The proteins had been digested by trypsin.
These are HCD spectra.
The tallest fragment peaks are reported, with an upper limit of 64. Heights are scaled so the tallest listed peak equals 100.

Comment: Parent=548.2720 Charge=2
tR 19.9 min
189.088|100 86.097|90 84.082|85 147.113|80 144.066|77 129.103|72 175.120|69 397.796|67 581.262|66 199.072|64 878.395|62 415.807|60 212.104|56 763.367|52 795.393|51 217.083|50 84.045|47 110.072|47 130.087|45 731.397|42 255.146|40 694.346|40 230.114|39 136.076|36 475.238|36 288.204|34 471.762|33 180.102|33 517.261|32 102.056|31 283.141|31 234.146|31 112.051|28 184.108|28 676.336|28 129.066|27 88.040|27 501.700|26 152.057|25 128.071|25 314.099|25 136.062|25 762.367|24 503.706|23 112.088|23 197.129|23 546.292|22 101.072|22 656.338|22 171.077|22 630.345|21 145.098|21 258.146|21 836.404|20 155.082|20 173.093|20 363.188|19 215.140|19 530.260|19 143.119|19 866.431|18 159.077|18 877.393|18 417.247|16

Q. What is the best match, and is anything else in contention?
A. AGTATLAM(+15.99)SEK
P(correct): 0.99

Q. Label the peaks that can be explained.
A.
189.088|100 [none] 86.097|90 [imm. L/I] 84.082|85 [imm. K-NH3] 147.113|80 [y1] 144.066|77 [none] 129.103|72 [y1-H2O] 175.120|69 [none] 397.796|67 [none] 581.262|66 [y5] 199.072|64 [none] 878.395|62 [none] 415.807|60 [none] 212.104|56 [b3-H2O] 763.367|52 [none] 795.393|51 [y7] 217.083|50 [none] 84.045|47 [imm. E-H2O] 110.072|47 [none] 130.087|45 [y1-NH3] 731.397|42 [y7-CH4SO] 255.146|40 [none] 694.346|40 [y6] 230.114|39 [b3] 136.076|36 [none] 475.238|36 [y9-H2O++] 288.204|34 [none] 471.762|33 [none] 180.102|33 [none] 517.261|32 [y5-CH4SO] 102.056|31 [imm. E] 283.141|31 [b4-H2O] 234.146|31 [none] 112.051|28 [none] 184.108|28 [none] 676.336|28 [y6-H2O] 129.066|27 [b2] 88.040|27 [none] 501.700|26 [none] 152.057|25 [none] 128.071|25 [none] 314.099|25 [none] 136.062|25 [none] 762.367|24 [none] 503.706|23 [none] 112.088|23 [none] 197.129|23 [none] 546.292|22 [none] 101.072|22 [a2] 656.338|22 [none] 171.077|22 [none] 630.345|21 [y6-CH4SO] 145.098|21 [none] 258.146|21 [y2-H2O] 836.404|20 [none] 155.082|20 [none] 173.093|20 [none] 363.188|19 [y3] 215.140|19 [none] 530.260|19 [none] 143.119|19 [none] 866.431|18 [y8] 159.077|18 [none] 877.393|18 [none] 417.247|16 [none]